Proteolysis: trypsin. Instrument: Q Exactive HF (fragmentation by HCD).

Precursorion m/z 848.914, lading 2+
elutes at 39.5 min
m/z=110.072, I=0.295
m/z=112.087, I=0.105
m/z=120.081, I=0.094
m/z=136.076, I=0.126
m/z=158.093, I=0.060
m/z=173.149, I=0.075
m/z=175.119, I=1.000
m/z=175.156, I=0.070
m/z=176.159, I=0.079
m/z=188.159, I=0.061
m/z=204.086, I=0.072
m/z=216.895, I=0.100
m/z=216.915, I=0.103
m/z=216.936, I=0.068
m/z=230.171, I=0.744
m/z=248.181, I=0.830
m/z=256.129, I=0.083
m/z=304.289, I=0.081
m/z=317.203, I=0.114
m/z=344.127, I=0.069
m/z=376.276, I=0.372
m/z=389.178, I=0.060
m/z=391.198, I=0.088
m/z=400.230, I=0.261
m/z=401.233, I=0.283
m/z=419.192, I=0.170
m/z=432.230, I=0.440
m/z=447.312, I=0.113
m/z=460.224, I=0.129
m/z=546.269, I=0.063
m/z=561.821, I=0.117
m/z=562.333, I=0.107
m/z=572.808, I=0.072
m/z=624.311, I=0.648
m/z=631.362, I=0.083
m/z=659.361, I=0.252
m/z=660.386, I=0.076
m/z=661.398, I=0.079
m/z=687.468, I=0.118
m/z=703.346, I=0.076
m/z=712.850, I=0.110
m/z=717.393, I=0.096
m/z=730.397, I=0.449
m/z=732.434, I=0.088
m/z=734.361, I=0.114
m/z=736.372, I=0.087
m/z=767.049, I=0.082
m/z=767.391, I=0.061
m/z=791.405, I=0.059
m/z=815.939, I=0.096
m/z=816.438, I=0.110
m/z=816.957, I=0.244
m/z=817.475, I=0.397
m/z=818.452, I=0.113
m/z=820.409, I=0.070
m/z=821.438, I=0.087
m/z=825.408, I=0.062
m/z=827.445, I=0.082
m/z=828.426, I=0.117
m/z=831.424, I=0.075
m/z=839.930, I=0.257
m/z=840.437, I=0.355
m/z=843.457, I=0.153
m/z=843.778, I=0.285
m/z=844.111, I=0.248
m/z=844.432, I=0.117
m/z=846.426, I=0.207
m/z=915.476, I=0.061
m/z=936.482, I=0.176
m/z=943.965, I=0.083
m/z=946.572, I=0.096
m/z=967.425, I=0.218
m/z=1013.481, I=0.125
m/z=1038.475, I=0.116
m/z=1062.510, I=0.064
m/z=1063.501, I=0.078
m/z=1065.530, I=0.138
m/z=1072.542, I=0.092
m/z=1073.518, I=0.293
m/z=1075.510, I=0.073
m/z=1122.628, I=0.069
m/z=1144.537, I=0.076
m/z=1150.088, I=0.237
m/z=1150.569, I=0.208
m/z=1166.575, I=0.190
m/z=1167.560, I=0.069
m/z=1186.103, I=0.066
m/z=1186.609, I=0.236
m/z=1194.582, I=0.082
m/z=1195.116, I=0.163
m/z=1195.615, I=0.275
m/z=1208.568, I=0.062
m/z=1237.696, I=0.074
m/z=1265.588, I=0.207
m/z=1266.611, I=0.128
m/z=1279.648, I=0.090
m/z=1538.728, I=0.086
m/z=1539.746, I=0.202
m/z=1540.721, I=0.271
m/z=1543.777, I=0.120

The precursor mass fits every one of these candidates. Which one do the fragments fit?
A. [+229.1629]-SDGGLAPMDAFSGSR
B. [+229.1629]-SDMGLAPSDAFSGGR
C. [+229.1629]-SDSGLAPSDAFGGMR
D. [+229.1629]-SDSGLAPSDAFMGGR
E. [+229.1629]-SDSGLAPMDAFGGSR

A
b and y ions that find a matching peak: 14 for A, 4 for B, 4 for C, 4 for D and 4 for E.

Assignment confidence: very strong
What each peak is: 112.087 Imm-R-NH3; 120.081 Imm-F; 158.093 y1-NH3+; 175.119 y1+; 230.171 intact tag; 317.203 b1+; 344.127 PMD internal; 389.178 y4-NH3+; 432.230 b2+; 546.269 b4+; 624.311 y6+; 631.362 a5+; 659.361 b5+; 730.397 b6+; 827.445 b7+; 967.425 y9+; 1038.475 y10+; 1073.518 b9+; 1144.537 b10+; 1208.568 y12+; 1265.588 y13+